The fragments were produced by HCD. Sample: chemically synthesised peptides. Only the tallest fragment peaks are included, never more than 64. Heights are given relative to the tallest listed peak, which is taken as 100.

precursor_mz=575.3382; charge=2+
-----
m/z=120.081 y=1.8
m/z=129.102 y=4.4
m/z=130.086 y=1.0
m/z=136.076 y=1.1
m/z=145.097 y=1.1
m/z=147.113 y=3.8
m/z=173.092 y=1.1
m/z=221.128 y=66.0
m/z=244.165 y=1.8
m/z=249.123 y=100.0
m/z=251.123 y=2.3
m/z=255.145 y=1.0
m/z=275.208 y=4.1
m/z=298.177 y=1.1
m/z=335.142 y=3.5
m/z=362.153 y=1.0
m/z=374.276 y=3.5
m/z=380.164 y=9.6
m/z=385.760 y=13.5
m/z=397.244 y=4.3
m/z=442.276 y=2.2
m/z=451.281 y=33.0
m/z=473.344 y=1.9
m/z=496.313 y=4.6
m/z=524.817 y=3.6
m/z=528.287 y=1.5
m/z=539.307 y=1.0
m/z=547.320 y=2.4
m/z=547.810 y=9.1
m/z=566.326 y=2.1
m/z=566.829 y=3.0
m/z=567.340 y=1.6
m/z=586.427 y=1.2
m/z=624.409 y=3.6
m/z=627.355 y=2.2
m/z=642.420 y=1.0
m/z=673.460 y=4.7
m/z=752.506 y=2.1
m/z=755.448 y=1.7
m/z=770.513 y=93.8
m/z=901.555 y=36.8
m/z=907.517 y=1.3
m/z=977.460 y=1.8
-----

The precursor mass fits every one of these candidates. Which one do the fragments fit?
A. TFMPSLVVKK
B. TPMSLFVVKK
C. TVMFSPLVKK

Answer A: TFMPSLVVKK. Matched fragment ions of the b and y series: 13 for A, 5 for B and 4 for C.

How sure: very high
Explained peaks:
147.113 y1
275.208 y2
374.276 y3
473.344 y4
586.427 y5
673.460 y6
770.513 y7
385.760 y7(2+)
901.555 y8
451.281 y8(2+)
524.817 y9(2+)
249.123 b2
380.164 b3
129.102 y1-H2O
130.086 y1-NH3
752.506 y7-H2O
442.276 y8-H2O(2+)
362.153 b3-H2O
221.128 a2
566.829 precursor-NH3(2+)
298.177 internal-PSL
397.244 internal-PSLV
496.313 internal-PSLVV
624.409 internal-PSLVVK
120.081 F immonium